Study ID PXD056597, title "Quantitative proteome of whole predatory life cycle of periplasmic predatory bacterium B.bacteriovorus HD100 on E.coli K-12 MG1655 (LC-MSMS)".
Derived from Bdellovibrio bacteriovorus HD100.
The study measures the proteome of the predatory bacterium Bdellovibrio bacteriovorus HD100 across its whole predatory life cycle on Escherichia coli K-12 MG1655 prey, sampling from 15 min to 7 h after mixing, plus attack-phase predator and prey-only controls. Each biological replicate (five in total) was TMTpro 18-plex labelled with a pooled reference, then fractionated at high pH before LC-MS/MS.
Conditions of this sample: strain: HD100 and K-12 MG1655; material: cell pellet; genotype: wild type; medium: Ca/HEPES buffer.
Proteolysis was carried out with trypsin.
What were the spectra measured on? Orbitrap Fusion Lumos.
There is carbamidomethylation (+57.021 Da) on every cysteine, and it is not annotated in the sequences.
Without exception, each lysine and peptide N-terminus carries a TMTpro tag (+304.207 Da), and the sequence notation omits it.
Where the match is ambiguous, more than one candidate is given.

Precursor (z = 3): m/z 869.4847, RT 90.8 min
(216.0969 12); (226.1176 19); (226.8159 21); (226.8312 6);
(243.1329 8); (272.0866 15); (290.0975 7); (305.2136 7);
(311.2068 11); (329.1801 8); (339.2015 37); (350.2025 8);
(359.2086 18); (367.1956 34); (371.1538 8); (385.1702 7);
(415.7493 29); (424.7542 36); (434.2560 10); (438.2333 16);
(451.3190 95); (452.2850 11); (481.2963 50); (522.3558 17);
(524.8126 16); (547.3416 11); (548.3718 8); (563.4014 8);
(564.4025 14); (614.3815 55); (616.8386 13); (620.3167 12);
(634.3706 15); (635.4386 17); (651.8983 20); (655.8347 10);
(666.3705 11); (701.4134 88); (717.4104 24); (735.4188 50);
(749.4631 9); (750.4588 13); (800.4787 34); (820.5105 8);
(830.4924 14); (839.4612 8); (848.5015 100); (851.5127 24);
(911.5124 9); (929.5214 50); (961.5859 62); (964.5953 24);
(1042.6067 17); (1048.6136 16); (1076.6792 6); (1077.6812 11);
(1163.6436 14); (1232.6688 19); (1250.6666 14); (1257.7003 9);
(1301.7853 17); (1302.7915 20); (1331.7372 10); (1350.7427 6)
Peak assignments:
- y1 +K, 451.32
- y2 +Y, 614.38
- y3 +S, 701.41
- y4 +V, 800.48
- y5 +E, 929.52
- y6 +I, 1042.61
- y8 +SQ, 1257.70
- b1 +E, 434.26
- b2 +I, 547.34
- b3 +S, 634.37
- b4 +T, 735.42
- b5 +L, 848.50
- b6 +I, 961.59
- b7 +S, 1048.61
- b8 +D, 1163.64
- b9 +S, 1250.67
- y5-H2O, 911.51
- b4-H2O, 717.41
- b5-H2O, 830.49
- b9-H2O, 1232.67
- b10-H2O, 1331.74
- a5, 820.51
- internal SQ, 216.10
- internal IE, 243.13
- internal SDS-H2O, 272.09
- internal SDS, 290.10
- internal SQI, 329.18
- whole tag, 305.21
Best match: EISTLISDSVSQIEVSYK
Estimated confidence: 0.99
Calculated mass: 2605.4348 Da; Error: -1.0 ppm; Intensity explained: 57%; Backbone bonds with an ion: 16 of 17; Protein's organism: Bdellovibrio bacteriovorus; Precursor neutral mass: 2605.432 Da; Order not fixed by the main ion series: S11-Q12